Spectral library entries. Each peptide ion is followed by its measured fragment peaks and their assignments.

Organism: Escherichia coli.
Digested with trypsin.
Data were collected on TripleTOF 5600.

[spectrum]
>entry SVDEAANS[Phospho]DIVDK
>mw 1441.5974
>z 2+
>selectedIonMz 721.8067
#mass	Abund [%]	label
112.050	38
135.027	25
136.055	50
152.053	100
245.075	28
262.134	38
302.123	25
330.061	53
331.125	25
361.206	53	y3+
428.032	38
658.344	25	y6-H3PO4+
664.320	25
688.951	25
712.829	53
772.391	25	y7-H3PO4+
843.422	66	y8-H3PO4+
870.376	25	y7+
914.428	28
941.400	50	y8+
956.517	25
967.467	28
1012.445	62	y9+
1035.408	41
1054.589	25
1123.473	25	y10-H2O+
1141.459	25	y10+
1158.529	50	y11-H3PO4+
1245.528	25
1256.521	66	y11+
1490.717	25
Chance of being right: 99%